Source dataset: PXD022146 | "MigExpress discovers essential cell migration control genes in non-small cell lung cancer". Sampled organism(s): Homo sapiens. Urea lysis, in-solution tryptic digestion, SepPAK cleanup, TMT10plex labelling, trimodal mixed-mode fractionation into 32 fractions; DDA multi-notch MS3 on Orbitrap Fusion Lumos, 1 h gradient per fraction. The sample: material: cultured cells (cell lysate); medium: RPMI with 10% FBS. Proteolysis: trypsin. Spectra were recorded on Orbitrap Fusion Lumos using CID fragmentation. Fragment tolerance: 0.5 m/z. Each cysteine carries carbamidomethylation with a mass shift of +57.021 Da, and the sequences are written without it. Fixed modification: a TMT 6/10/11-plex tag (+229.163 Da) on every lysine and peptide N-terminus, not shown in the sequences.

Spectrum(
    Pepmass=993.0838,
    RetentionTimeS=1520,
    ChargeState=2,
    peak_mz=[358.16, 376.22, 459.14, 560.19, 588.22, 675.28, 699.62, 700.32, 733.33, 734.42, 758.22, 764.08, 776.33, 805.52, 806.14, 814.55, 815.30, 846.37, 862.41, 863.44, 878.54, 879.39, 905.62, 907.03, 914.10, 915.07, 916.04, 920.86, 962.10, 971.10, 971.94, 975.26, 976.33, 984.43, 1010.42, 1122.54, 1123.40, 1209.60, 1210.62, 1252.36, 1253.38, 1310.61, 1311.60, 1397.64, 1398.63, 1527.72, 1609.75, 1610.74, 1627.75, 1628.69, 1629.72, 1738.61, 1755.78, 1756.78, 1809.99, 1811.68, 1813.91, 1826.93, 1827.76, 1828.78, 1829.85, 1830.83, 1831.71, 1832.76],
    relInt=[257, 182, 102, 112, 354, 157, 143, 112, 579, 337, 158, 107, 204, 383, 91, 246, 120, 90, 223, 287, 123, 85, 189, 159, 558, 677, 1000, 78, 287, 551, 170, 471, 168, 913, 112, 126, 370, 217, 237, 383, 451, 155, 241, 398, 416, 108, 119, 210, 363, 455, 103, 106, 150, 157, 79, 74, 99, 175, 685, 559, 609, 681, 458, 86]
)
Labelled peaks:
| m/z | ion |
|---|---|
| 376.22 | y1 |
| 733.33 | y2 |
| 862.41 | y3 |
| 975.26 | y4 |
| 1122.54 | y5 |
| 1209.60 | y6 |
| 1310.61 | y7 |
| 1397.64 | y8 |
| 699.62 | y8^2 |
| 764.08 | y9^2 |
| 1627.75 | y10 |
| 814.55 | y10^2 |
| 358.16 | b1 |
| 459.14 | b2 |
| 588.22 | b3 |
| 675.28 | b4 |
| 776.33 | b5 |
| 863.44 | b6 |
| 1010.42 | b7 |
| 1123.40 | b8 |
| 1252.36 | b9 |
| 1609.75 | b10 |
| 1610.74 | y10-NH3 |
| 758.22 | b5-H2O |
| 846.37 | b6-NH3 |
| 560.19 | a3 |
| 805.52 | b10^2 or y10-H2O^2 |
| 734.42 | y2 M+1 |
| 976.33 | y4 M+1 |
| 1398.63 | y8 M+1 |
| 1628.69 | y10 M+1 |
Sequences that fit:
- QTESTSFLEKK, 99%
Mods: only the fixed ones
Molecular formula: C80[13C]12H152N17[15N]3O27
Theoretical neutral mass: 1984.1449 Da
Error: +4.1 ppm
Bonds covered: 10 of 10
Protein's organism: Homo sapiens
Measured neutral mass: 1984.153 Da
Order not fixed by the main ion series: none